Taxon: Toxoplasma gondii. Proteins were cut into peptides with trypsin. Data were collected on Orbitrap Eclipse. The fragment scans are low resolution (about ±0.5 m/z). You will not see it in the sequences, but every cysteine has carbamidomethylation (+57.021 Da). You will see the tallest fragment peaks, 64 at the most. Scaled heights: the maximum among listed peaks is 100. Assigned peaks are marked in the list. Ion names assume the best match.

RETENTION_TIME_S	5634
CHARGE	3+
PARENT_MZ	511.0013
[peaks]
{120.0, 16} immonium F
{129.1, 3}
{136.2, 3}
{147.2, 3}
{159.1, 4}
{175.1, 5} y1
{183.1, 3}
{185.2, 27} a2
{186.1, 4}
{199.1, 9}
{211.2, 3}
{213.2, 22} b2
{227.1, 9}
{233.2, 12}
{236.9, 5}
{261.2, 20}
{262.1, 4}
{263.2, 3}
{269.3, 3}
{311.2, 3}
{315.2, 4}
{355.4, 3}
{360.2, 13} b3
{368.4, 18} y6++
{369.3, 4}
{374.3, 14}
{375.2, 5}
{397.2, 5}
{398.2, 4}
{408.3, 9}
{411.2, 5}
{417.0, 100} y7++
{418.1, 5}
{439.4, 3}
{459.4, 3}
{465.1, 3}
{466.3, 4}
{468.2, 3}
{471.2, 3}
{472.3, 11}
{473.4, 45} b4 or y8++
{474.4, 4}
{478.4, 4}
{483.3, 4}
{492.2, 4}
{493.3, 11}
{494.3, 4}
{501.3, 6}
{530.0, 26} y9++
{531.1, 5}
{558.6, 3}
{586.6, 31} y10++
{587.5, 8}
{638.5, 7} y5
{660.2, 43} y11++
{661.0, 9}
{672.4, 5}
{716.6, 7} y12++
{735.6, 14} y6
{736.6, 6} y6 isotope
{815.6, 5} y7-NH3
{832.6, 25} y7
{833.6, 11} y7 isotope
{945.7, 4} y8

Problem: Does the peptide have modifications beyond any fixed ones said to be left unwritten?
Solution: No modification to report.

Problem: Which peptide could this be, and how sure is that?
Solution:
1. VLFLLLPPPLRPR, 99%

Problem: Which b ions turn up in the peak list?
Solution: b2 and b3.

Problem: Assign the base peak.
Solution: Identity of m/z 417.0: y7++ - the last 7 residues (PPPLRPR), charge 2+.

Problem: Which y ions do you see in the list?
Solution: y1, y5, y6, y7, y8, y9, y10, y11 and y12.